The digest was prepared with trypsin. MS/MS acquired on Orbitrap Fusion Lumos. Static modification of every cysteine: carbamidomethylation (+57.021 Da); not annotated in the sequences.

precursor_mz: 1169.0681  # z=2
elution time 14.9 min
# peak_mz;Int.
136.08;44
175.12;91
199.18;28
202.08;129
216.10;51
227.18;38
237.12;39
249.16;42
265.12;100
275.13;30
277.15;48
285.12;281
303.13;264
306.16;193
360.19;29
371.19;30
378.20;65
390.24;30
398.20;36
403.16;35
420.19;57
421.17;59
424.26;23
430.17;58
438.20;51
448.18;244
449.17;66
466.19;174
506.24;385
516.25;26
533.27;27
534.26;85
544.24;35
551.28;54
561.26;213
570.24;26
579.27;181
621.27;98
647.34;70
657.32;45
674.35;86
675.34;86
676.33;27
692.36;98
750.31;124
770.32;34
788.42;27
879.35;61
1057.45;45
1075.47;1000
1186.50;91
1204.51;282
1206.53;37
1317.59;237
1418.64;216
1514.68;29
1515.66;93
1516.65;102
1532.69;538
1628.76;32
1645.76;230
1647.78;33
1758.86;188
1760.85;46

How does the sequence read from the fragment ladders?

The uncharged mass of the precursor at m/z 1169.0681 (2+) is 2336.122 Da.

Beginning at water plus a proton (19.018), read the y ions from the C-terminus:
y1 175.12: +156.10 = R
y2 306.16: +131.04 = M
y4 506.24: +200.08 = a gap (could be A + E, in either order)
y5 621.27: +115.03 = D
y6 750.31: +129.04 = E
y7 879.35: +129.04 = E
y9 1075.47: +196.12 = a gap (could be P + V, in either order)
y10 1204.51: +129.04 = E
y11 1317.59: +113.08 = L/I
y12 1418.64: +101.05 = T
y13 1532.69: +114.05 = N
y14 1645.76: +113.07 = L/I
y15 1758.86: +113.10 = L/I
Last y ion to MH+: 578.27 = a gap of unknown composition

b ions, from the N-terminus, starting at a proton (1.007):
b2 202.08: +201.07 = a gap (could be N + S, in either order)
b3 303.13: +101.05 = T
b4 466.19: +163.06 = Y
b5 579.27: +113.08 = L/I
b6 692.36: +113.09 = L/I

Together the steps give [201.07]TYLLLNTLE[196.12]EED[200.08]MR, with each open stretch written as its mass. Leu and Ile weigh the same, so both are written L.

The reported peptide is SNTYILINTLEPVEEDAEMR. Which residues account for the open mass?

201.07: SN, 201.075 by calculation
196.12: PV, 196.121 by calculation
200.08: AE, 200.080 by calculation
The whole peptide comes to 2336.121 Da, against 2336.122 measured.

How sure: 0.99
What each peak is: y1 175.12 | y2 306.16 | y4 506.24 | y5 621.27 | y6 750.31 | y7 879.35 | y9 1075.47 | y10 1204.51 | y11 1317.59 | y12 1418.64 | y13 1532.69 | y14 1645.76 | y15 1758.86 | b2 202.08 | b3 303.13 | b4 466.19 | b5 579.27 | b6 692.36 | y9-18 1057.45 | y10-18 1186.50 | y13-18 1514.68 | y13-17 1515.66 | y14-17 1628.76 | b3-18 285.12 | b4-18 448.18 | b5-18 561.26 | b6-18 674.35 | b7-17 788.42 | a3 275.13 | a4 438.20 | a5 551.28 | internal IL-28 199.18 | internal NT 216.10 | internal IL 227.18 | internal TY-28 237.12 | internal YI-28 249.16 | internal TY 265.12 | internal YI 277.15 | internal TYI-18 360.19 | internal TYI 378.20 | internal YIL 390.24 | internal PVEED 570.24 | immonium Y 136.08